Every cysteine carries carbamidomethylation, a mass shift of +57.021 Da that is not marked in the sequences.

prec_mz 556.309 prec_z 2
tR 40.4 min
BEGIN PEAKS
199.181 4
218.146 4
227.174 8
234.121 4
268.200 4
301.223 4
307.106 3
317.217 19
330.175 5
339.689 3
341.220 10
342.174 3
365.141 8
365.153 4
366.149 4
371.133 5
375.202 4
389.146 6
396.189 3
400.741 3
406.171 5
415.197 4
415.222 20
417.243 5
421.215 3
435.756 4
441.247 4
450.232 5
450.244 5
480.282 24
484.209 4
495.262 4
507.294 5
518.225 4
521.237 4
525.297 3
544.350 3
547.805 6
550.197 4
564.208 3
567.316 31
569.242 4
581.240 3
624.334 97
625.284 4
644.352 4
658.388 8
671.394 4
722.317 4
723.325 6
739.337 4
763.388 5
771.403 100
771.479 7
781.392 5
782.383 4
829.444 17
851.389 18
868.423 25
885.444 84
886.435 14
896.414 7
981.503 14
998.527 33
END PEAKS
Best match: LLNFGSYGLK
How sure: 99%
Close rivals: none
Modified residues: none
Elemental formula: C53H82N12O14
Share of listed intensity explained: 64%
Backbone bonds with an ion: 7 of 9
Source protein: Large ribosomal subunit protein uL16 (rplP, B8H4E1)
Protein positions: 26-35
Species: Caulobacter vibrioides
Termini: one end was not made by the enzyme
Identified fragments:
y3 317.217
y4 480.282
y5 567.316
y6 624.334
y7 771.403
y8 885.444
y9 998.527
b2 227.174
b3 341.220
y8-17 868.423
y9-17 981.503
a2 199.181
parent-17^2+ 547.805
int. LNF 375.202
int. NFGS 406.171

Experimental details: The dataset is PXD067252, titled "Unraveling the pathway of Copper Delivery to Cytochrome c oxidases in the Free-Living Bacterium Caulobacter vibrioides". Origin (species): Caulobacter vibrioides NA1000. Experimental condition: strain: NA1000; material: whole cells. The proteins were cleaved with trypsin. The experiment used timsTOF Pro as its mass spectrometer.